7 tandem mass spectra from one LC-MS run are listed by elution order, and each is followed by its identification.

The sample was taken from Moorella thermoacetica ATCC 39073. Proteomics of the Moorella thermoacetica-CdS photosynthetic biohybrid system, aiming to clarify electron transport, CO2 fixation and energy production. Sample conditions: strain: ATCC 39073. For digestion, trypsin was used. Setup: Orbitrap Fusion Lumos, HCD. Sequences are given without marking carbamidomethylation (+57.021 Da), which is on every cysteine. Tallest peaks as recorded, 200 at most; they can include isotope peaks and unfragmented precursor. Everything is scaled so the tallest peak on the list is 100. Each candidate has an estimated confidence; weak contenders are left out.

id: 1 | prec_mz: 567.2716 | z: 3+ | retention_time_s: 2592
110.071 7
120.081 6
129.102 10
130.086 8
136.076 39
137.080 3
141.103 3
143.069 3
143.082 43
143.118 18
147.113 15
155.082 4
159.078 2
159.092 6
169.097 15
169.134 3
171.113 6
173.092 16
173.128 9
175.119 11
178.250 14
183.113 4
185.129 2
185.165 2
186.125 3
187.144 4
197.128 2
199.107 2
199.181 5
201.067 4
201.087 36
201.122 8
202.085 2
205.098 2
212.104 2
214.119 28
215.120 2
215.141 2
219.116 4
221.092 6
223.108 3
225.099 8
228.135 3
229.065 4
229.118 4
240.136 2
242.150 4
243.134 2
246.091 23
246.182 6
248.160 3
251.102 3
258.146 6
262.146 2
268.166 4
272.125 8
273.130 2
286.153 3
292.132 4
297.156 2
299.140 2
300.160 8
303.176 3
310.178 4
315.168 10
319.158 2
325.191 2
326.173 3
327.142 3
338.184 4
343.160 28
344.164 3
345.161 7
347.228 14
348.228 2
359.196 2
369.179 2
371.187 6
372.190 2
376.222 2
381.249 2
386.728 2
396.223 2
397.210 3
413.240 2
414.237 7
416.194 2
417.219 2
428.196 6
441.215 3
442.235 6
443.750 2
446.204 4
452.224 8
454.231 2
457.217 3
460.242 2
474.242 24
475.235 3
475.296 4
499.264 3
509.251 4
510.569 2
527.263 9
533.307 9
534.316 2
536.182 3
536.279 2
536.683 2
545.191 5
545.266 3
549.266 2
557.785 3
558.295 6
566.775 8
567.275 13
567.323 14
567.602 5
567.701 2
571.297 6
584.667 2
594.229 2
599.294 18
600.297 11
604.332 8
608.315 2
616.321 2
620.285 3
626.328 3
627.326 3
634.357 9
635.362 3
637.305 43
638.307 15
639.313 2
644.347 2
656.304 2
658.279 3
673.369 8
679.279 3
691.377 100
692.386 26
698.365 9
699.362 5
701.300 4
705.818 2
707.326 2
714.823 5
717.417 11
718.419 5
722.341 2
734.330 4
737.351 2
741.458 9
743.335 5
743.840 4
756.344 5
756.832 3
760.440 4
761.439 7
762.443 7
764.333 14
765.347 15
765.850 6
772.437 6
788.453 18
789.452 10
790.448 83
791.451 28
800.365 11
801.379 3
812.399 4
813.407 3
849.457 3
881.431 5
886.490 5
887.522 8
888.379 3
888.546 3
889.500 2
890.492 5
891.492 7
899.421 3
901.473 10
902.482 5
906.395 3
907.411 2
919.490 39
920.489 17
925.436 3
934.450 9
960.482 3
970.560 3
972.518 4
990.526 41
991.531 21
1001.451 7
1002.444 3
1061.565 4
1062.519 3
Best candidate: SHINFVNSYYGNQR picked at isotope +1
Chance of being right: 0.99
Mods: none
Calculated mass: 1697.7910 Da
Intensity explained: 18%
Fragment assignments:
110.071: imm. H
120.081: imm. F
136.076: imm. Y
137.080: imm. Y iso1
175.119: y1+
225.099: b2+
286.153: y2-NH3+
303.176: y2+
319.158: y5++
338.184: b3+
417.219: y3+
441.215: b8-H2O++
452.224: b4+
457.217: y4-NH3+
474.242: y4+
571.297: a5+
599.294: b5+
600.297: b5+ iso1
620.285: y5-NH3+
637.305: y5+
638.307: y5+ iso1
639.313: y5+ iso2
698.365: b6+
699.362: b6+ iso1
800.365: y6+
812.399: b7+
813.407: b7+ iso1
881.431: b8-H2O+
899.421: b8+
1001.451: y8+
1062.519: b9+

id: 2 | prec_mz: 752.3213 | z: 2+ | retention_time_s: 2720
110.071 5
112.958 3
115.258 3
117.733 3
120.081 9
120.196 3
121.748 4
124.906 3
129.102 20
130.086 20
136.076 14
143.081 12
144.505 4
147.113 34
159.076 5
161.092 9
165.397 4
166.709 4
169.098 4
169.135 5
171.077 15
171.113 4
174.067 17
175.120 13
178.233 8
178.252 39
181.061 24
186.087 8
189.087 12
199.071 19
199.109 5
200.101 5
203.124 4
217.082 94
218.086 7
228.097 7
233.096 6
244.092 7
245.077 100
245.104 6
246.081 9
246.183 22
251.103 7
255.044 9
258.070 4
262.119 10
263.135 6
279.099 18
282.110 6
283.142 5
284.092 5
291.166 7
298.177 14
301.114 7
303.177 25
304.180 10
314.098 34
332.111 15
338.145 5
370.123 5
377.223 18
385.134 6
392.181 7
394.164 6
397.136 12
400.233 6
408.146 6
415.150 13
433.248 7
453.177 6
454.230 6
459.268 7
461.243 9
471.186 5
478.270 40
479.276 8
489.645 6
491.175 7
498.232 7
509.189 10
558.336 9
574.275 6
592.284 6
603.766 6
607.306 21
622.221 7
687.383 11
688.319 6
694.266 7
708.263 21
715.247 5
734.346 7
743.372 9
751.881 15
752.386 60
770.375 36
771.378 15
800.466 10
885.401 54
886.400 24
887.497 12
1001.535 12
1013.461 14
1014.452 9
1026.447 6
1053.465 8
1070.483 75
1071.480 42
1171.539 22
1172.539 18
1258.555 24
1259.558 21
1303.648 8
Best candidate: DESTGQDYETMVK picked at isotope +1
Chance of being right: 0.99
Mods: none
Calculated mass: 1501.6243 Da
Intensity explained: 60%
Fragment assignments:
129.102: y1-H2O+
130.086: y1-NH3+
136.076: imm. Y
147.113: y1+
159.076: TG internal
161.092: ST-CO internal
171.077: ST-H2O internal
186.087: GQ internal
189.087: ST internal
217.082: a2+
218.086: a2+ iso1
233.096: TM internal
244.092: QD internal
245.077: b2+
246.081: b2+ iso1
246.183: y2+
251.103: DY-CO internal
279.099: DY internal
301.114: GQD internal
314.098: b3-H2O+
332.111: b3+
377.223: y3+
394.164: YET internal
415.150: b4-H2O+
461.243: y4-NH3+
478.270: y4+
479.276: y4+ iso1
498.232: y8-H2O++
509.189: DYET internal
607.306: y5+
715.247: b7-H2O+
770.375: y6+
771.378: y6+ iso1
885.401: y7+
886.400: y7+ iso1
1013.461: y8+
1053.465: y9-NH3+
1070.483: y9+
1071.480: y9+ iso1
1171.539: y10+
1172.539: y10+ iso1
1258.555: y11+
1259.558: y11+ iso1

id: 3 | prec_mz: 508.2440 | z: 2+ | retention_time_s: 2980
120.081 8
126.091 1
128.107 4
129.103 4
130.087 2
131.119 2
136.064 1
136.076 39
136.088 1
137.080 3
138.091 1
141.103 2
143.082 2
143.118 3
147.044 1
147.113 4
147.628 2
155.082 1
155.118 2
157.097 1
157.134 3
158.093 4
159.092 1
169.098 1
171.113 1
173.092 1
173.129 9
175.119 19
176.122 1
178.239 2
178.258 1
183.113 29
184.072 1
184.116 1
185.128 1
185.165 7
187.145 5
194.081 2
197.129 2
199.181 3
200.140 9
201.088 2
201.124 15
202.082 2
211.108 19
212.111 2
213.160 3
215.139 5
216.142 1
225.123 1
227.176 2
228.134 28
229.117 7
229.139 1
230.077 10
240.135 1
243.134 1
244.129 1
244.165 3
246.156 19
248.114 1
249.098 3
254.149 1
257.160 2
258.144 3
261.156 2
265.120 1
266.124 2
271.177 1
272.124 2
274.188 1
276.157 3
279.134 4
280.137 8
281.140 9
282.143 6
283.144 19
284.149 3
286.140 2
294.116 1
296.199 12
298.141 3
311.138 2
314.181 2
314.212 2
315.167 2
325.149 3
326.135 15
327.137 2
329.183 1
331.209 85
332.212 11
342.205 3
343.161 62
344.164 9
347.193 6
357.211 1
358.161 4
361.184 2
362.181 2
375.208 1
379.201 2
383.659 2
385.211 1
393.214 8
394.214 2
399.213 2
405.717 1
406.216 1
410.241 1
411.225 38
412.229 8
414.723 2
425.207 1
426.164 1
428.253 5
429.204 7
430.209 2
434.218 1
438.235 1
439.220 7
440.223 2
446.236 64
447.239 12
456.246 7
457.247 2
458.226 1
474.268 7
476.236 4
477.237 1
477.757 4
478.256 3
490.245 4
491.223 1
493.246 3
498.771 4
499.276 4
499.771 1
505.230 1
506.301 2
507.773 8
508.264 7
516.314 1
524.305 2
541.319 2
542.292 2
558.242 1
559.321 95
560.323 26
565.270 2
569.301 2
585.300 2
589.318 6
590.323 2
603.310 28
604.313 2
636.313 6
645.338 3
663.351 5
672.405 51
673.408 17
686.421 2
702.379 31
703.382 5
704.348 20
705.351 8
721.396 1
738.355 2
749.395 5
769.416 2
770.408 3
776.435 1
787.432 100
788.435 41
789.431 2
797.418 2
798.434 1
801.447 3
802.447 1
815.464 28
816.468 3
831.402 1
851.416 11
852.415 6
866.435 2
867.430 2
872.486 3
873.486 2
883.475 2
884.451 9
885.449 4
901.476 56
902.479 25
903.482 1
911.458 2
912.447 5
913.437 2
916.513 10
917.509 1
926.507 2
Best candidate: YFDLEAEK picked at isotope +1
Chance of being right: 0.90
Mods: none
Calculated mass: 1013.4706 Da
Intensity explained: 10%
Fragment assignments:
120.081: imm. F
129.103: y1-H2O+
130.087: y1-NH3+
136.076: imm. Y
137.080: imm. Y iso1
147.113: y1+
258.144: y2-H2O+
276.157: y2+
283.144: a2+
284.149: a2+ iso1
311.138: b2+
329.183: y3-H2O+
347.193: y3+
426.164: b3+
458.226: y4-H2O+
476.236: y4+
477.237: y4+ iso1
589.318: y5+
590.323: y5+ iso1
704.348: y6+
705.351: y6+ iso1
851.416: y7+
852.415: y7+ iso1

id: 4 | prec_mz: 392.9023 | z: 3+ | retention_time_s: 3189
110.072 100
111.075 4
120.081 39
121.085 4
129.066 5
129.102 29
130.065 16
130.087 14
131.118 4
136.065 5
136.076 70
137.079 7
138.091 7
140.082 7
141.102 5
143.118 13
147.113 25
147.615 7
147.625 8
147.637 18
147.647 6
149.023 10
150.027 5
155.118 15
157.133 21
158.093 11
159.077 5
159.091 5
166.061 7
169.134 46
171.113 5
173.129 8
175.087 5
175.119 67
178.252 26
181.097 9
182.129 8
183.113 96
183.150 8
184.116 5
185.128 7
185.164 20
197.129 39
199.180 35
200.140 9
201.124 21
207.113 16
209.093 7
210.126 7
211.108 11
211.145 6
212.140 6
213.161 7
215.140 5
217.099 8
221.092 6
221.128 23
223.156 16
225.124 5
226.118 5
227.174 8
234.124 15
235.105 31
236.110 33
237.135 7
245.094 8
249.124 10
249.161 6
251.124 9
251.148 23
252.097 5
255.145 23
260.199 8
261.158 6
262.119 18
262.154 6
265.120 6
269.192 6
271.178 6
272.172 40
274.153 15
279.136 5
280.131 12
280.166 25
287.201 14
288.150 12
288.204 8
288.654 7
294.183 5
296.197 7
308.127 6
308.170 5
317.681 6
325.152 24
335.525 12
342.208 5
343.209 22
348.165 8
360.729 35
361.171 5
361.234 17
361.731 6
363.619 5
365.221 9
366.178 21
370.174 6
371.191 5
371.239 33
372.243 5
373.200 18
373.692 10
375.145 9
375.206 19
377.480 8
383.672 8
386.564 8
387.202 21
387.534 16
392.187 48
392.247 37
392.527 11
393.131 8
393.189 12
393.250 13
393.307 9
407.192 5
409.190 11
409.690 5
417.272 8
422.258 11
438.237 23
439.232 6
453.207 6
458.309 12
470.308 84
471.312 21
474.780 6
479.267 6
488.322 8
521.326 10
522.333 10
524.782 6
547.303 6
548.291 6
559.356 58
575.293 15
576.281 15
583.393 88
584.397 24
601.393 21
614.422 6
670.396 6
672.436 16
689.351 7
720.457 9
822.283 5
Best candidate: QVDLHLVVPR picked at isotope +1
Chance of being right: 0.99
Mods: none
Calculated mass: 1174.6822 Da
Intensity explained: 30%
Fragment assignments:
110.072: imm. H
111.075: imm. H iso1
158.093: y1-NH3+
175.119: y1+
200.140: a2+
210.126: b2-H2O+
211.108: b2-NH3+
255.145: y2-NH3+
272.172: y2+
288.150: b5-H2O++
288.654: b5-H2O++ iso1
296.197: VVP internal
325.152: b3-H2O+
360.729: y6++
366.178: DLH internal
371.239: y3+
372.243: y3+ iso1
386.564: p-H2O+++
417.272: y7++
438.237: b4-H2O+
470.308: y4+
471.312: y4+ iso1
474.780: y8++
575.293: b5-H2O+
576.281: b5-NH3+
583.393: y5+
584.397: y5+ iso1
720.457: y6+

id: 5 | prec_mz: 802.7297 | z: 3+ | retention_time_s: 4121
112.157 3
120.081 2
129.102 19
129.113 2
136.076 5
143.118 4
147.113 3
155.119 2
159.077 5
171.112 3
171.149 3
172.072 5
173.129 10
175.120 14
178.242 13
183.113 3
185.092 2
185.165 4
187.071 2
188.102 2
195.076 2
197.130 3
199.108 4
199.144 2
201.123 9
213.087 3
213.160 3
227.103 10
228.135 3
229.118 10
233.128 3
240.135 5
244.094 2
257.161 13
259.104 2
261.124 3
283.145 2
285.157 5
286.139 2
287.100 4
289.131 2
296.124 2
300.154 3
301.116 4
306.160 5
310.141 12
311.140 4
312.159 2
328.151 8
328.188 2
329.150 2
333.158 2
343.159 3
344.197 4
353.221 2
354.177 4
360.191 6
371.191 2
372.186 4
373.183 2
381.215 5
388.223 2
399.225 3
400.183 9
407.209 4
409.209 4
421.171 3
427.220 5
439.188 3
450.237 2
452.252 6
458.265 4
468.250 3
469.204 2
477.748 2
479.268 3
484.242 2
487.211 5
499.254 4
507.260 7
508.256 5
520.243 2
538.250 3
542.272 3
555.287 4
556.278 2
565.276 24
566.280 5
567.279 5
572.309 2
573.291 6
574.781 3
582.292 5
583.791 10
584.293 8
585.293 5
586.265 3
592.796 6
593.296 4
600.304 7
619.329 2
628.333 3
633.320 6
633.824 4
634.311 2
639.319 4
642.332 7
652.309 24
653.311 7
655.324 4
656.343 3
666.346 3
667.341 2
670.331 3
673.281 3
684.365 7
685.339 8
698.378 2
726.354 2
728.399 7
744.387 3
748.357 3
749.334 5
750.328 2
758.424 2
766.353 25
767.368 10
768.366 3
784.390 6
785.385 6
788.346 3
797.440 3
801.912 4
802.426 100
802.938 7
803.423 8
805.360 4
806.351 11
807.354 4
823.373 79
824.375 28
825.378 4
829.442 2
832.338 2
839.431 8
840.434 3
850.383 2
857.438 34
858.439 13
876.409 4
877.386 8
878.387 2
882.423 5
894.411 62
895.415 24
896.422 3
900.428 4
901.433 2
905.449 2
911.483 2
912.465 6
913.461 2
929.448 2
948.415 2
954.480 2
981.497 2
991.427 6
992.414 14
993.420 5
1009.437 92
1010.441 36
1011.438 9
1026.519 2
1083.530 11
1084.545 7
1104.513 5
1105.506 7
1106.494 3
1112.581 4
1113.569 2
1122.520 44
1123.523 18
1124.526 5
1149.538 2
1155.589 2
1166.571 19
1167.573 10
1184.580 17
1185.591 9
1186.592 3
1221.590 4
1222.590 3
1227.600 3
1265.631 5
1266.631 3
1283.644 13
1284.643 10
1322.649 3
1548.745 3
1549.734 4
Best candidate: GGGLDSLKEPETVLDAGNSGTTMR picked at isotope +1
Chance of being right: 0.99
Mods: none
Calculated mass: 2404.1540 Da
Intensity explained: 69%
Fragment assignments:
129.113: imm. R
143.118: GL-CO internal
159.077: GT internal
171.112: GL internal
172.072: b3+
173.129: SL-CO internal
175.120: y1+
183.113: SL-H2O internal
185.165: VL-CO internal
187.071: DA internal
199.108: EP-CO internal
201.123: SL internal
213.160: VL internal
227.103: EP internal
228.135: GGL internal
229.118: LD internal
244.094: DAG internal
257.161: a4+
259.104: GNS internal
283.145: y5++
285.157: b4+
286.139: GLD internal
289.131: y2-NH3+
300.154: LDA internal
306.160: y2+
310.141: PET-H2O internal
328.151: PET internal
328.188: VLD internal
343.159: GGLD internal
372.186: a5+
399.225: VLDA internal
400.183: b5+
407.209: y3+
427.220: PETV internal
458.265: SLKE internal
469.204: b6-H2O+
477.748: b10++
484.242: KEPE internal
487.211: b6+
508.256: y4+
542.272: b11++
565.276: y5+
566.280: y5+ iso1
572.309: a7+
582.292: b7-H2O+
583.791: b12-H2O++
584.293: b12-H2O++ iso1
592.796: b12++
593.296: b12++ iso1
600.304: b7+
633.320: b13-H2O++
633.824: b13-H2O++ iso1
642.332: b13++
652.309: y6+
653.311: y6+ iso1
726.354: y14++
728.399: b8+
749.334: y7-NH3+
766.353: y7+
805.360: y8-H2O+
806.351: y8-NH3+
807.354: y8-NH3+ iso1
823.373: y8+
824.375: y8+ iso1
825.378: y8+ iso2
829.442: a9+
839.431: b9-H2O+
840.434: b9-H2O+ iso1
857.438: b9+
858.439: b9+ iso1
876.409: y9-H2O+
877.386: y9-NH3+
878.387: y9-NH3+ iso1
894.411: y9+
895.415: y9+ iso1
896.422: y9+ iso2
954.480: b10+
991.427: y10-H2O+
992.414: y10-NH3+
993.420: y10-NH3+ iso1
1009.437: y10+
1010.441: y10+ iso1
1011.438: y10+ iso2
1083.530: b11+
1104.513: y11-H2O+
1105.506: y11-NH3+
1122.520: y11+
1123.523: y11+ iso1
1124.526: y11+ iso2
1166.571: b12-H2O+
1167.573: b12-H2O+ iso1
1184.580: b12+
1185.591: b12+ iso1
1186.592: b12+ iso2
1221.590: y12+
1222.590: y12+ iso1
1265.631: b13-H2O+
1266.631: b13-H2O+ iso1
1283.644: b13+
1284.643: b13+ iso1
1322.649: y13+
1548.745: y15+

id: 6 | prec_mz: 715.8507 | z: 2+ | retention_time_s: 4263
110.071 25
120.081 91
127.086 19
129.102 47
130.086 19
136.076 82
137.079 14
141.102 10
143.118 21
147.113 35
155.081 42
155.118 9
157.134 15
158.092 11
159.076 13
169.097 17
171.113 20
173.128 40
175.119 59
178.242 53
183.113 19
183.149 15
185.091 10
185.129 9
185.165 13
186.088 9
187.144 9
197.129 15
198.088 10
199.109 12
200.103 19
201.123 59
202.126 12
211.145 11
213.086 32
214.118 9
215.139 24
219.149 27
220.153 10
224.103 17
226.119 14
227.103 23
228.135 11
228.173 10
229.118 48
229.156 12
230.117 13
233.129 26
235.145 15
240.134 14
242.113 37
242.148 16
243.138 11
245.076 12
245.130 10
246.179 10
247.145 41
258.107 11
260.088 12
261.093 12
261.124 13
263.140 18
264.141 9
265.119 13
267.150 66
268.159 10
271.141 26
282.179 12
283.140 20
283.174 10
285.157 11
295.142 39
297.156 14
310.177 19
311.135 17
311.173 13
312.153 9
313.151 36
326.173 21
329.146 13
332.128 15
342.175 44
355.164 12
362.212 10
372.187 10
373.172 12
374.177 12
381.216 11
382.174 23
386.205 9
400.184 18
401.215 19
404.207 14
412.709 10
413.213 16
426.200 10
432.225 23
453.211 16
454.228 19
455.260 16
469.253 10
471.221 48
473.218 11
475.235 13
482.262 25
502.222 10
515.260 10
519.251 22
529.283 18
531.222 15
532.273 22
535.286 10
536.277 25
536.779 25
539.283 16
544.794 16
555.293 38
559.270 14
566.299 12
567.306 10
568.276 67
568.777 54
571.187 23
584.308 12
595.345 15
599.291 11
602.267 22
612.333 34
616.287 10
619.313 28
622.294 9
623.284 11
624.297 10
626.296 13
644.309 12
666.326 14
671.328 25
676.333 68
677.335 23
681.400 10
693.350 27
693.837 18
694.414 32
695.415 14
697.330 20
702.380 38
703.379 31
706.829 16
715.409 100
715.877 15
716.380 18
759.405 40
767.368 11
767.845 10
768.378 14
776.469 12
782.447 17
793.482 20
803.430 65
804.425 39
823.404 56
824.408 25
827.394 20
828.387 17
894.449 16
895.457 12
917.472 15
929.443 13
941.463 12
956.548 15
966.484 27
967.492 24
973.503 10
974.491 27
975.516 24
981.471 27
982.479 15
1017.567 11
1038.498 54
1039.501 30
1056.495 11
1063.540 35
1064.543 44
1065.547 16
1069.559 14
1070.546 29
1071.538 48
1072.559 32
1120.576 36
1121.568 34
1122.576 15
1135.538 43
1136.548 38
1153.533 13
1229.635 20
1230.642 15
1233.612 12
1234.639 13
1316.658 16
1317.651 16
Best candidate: FFPGSAFGPEM(ox)VK picked at isotope +1
Chance of being right: 0.99
Mods: oxidation on M11
Calculated mass: 1428.6748 Da
Intensity explained: 27%
Fragment assignments:
120.081: imm. F
129.102: y1-H2O+
130.086: y1-NH3+
147.113: y1+
224.103: PGS-H2O internal
228.173: y2-H2O+
229.156: y2-NH3+
242.113: PGS internal
246.179: y2+
267.150: a2+
295.142: b2+
313.151: PGSA internal
536.277: y11-CH4SO++
536.779: y11-CH4SO++ iso1
559.270: y11-H2O++
568.276: y11++
568.777: y11++ iso1
612.333: y6-CH4SO+
619.313: y5+
676.333: y6+
677.335: y6+ iso1
706.829: p-NH3++
759.405: y7-CH4SO+
823.404: y7+
824.408: y7+ iso1
894.449: y8+
895.457: y8+ iso1
917.472: y9-CH4SO+
974.491: y10-CH4SO+
981.471: y9+
982.479: y9+ iso1
1038.498: y10+
1039.501: y10+ iso1
1135.538: y11+
1136.548: y11+ iso1

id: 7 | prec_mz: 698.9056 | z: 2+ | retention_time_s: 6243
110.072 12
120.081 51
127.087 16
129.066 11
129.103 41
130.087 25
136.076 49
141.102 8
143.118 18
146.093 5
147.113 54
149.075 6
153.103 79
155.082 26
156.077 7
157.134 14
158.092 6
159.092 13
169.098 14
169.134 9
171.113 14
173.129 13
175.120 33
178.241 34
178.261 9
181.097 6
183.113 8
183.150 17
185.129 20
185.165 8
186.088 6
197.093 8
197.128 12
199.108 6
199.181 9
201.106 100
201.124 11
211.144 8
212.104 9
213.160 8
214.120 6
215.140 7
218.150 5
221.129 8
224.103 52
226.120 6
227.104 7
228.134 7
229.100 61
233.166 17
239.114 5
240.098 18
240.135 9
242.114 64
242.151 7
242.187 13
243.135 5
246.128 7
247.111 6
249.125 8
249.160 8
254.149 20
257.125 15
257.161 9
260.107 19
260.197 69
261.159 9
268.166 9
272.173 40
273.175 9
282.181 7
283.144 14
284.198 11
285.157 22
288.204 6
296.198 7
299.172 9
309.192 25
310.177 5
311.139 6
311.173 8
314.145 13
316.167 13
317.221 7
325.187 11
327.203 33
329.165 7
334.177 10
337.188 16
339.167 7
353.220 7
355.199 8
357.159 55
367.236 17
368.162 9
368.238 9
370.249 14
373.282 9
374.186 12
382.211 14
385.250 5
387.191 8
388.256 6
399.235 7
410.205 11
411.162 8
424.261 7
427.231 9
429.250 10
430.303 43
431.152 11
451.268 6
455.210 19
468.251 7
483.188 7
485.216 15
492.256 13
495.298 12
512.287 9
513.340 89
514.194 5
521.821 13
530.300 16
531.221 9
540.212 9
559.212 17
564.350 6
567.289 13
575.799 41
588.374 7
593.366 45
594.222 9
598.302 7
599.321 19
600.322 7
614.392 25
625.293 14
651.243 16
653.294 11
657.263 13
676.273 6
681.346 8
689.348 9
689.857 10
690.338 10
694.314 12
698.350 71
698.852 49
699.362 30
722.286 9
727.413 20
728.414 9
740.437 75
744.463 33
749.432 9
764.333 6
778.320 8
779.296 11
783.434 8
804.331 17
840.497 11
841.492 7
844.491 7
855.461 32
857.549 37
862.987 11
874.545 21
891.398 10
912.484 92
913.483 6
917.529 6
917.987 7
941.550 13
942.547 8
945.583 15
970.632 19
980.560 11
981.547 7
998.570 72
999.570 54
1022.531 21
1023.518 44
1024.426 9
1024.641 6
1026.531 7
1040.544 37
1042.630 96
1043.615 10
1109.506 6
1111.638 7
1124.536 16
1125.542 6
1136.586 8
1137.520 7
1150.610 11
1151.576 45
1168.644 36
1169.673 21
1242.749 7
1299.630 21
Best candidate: AGVGIGTIYLYLR picked at isotope +1
Chance of being right: 0.90
Mods: none
Calculated mass: 1394.7922 Da
Intensity explained: 10%
Fragment assignments:
129.066: b2+
136.076: imm. Y
158.092: y1-NH3+
175.120: y1+
228.134: b3+
257.161: a4+
285.157: b4+
288.204: y2+
451.268: y3+
564.350: y4+
727.413: y5+
728.414: y5+ iso1
840.497: y6+
941.550: y7+
942.547: y7+ iso1
980.560: y8-H2O+
981.547: y8-NH3+
998.570: y8+
999.570: y8+ iso1